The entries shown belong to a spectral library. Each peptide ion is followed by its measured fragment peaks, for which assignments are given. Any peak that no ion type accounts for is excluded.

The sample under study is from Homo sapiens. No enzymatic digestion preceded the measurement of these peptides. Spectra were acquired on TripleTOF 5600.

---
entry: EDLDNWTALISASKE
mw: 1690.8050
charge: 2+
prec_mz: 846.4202
MZ: [521.254, 276.156, 755.306, 1041.425, 818.464, 747.440, 245.077, 217.081, 345.173, 473.191, 919.498, 1219.646, 434.227, 634.324]
intensity: [100, 47, 47, 43, 43, 37, 37, 35, 33, 32, 31, 29, 29, 27]
assignment: ["y5", "y2", "b6-H2O", "b9-NH3", "y8", "y7", "b2", "a2", "y3-H2O", "b4", "y9", "y11", "y4", "y6"]
Certainty: almost certain